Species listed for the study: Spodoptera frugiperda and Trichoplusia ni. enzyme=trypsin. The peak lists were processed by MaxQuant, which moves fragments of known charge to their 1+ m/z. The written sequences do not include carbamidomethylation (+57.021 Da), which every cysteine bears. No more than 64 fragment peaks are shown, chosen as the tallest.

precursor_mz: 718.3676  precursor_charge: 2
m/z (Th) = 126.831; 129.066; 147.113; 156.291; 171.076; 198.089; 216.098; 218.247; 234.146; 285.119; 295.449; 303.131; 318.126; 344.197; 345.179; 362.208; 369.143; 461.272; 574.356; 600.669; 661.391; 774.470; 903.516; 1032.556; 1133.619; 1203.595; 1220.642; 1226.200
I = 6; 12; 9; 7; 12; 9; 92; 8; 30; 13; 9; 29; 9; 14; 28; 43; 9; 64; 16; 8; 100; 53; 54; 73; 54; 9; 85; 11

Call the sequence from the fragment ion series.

The precursor, m/z 718.3676 with charge state 2+, has neutral mass 1434.721 Da.

y series, read from the C-terminus, starting from water plus a proton (19.018):
y1 147.113: +128.095 = K
y2 234.146: +87.033 = S
y3 362.208: +128.062 = Q
y4 461.272: +99.064 = V
y5 574.356: +113.084 = L/I
y6 661.391: +87.035 = S
y7 774.470: +113.079 = L/I
y8 903.516: +129.046 = E
y9 1032.556: +129.040 = E
y10 1133.619: +101.063 = T
y11 1220.642: +87.023 = S
Delta mass, final y ion to intact peptide (MH+): 215.09 = possibly N + T, or Q + S

b series, N-terminal end first, starting from the mass of a proton (1.007):
b2 216.098: +215.091 = possibly N + T, or Q + S
b3 303.131: +87.033 = S

That gives [215.091 Da]STEELSLVQSK; these steps do not settle the rest. L stands for leucine or isoleucine, which have the same mass.

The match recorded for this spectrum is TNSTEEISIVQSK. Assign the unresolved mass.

The gap of 215.091 is TN, calculated 215.091.
The peptide's calculated mass is 1434.720 Da.

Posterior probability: 99%
Fragment matches:
y(1) 147.11
b(2)-H2O 198.09
b(2) 216.10
y(2) 234.15
b(3)-H2O 285.12
b(3) 303.13
y(3)-H2O 344.20
y(3)-NH3 345.18
y(3) 362.21
y(4) 461.27
y(5) 574.36
y(6) 661.39
y(7) 774.47
y(8) 903.52
y(9) 1032.56
y(10) 1133.62
y(11) 1220.64